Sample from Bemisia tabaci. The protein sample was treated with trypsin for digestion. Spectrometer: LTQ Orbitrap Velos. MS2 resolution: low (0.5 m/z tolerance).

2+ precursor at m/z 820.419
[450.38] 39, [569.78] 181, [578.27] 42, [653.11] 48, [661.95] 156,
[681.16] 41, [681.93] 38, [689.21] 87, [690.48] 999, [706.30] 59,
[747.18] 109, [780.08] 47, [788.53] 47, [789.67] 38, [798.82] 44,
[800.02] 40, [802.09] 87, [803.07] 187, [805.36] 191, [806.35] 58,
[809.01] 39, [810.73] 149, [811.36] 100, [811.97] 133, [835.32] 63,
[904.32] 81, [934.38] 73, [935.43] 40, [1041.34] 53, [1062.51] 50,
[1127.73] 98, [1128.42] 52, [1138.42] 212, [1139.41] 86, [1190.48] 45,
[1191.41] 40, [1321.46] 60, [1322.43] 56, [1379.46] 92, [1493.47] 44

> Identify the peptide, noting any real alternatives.
FIGPSPHVVQQMGDK
Match probability: 0.99
Lower-ranked matches: nothing close

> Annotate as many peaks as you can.
578.27 [y(5)], 706.30 [y(6)], 805.36 [y(7)], 904.32 [y(8)], 1041.34 [y(9)], 1138.42 [y(10)], 569.78 [y(10)++], 661.95 [y(12)++], 1379.46 [y(13)], 690.48 [y(13)++], 835.32 [b(8)], 934.38 [b(9)], 1062.51 [b(10)], 1190.48 [b(11)], 1321.46 [b(12)], 1493.47 [b(14)], 689.21 [y(6)-NH3], 747.18 [y(14)++ or b(14)++], 811.36 [parent-H2O++], 806.35 [y(7) isotope], 935.43 [b(9) isotope], 1139.41 [y(10) isotope], 1191.41 [b(11) isotope]

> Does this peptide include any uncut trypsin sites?
None were missed.